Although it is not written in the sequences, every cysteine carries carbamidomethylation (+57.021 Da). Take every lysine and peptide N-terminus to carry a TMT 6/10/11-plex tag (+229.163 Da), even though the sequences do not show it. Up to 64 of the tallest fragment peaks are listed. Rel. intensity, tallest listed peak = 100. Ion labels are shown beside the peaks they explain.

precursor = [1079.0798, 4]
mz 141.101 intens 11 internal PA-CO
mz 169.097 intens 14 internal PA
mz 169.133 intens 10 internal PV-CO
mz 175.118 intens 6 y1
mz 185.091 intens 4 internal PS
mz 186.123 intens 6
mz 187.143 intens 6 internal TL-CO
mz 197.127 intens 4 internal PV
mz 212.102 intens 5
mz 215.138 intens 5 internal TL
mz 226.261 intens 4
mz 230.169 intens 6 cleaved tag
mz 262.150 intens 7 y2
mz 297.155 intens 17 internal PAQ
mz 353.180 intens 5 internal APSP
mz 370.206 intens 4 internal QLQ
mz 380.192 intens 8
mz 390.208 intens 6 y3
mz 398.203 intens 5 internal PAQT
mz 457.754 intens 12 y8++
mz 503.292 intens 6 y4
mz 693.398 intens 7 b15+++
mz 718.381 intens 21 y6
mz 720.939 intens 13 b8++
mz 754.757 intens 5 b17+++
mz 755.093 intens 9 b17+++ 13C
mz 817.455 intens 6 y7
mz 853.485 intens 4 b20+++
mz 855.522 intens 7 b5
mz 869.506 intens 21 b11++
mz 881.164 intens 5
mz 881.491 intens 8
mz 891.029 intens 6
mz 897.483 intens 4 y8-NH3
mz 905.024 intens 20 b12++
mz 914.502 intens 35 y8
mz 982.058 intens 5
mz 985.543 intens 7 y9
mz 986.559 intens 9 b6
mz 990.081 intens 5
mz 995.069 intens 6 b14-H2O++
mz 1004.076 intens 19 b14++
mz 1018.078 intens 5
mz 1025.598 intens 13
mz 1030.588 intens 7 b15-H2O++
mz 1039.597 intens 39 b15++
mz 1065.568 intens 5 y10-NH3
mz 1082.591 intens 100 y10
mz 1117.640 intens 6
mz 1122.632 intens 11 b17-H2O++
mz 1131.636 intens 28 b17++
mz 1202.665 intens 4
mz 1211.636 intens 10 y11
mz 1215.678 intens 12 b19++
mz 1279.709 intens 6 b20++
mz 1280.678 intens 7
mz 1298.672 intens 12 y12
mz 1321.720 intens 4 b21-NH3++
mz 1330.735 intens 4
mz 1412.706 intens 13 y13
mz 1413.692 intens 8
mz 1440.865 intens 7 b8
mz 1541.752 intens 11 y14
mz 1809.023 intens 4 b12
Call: RVEIQMPKPAEAPTAPSPAQTLENSEPAPVSQLQSR [99%]
Theoretical neutral mass: 4312.2891 Da; Precursor mass error: +0.2 ppm; Bond coverage: 23 of 35; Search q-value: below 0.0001; Source protein: Septin-9 (SEPTIN9, Q9UHD8); Stretches of unproven order: R1-Q5, P7-K8, P9-E11, P13-T14, P16-S17, P18-A19, T21-L22, S31-Q32

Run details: The sample was taken from Homo sapiens. Protease for the digest: trypsin. Instrument and fragmentation method: Orbitrap Fusion, HCD.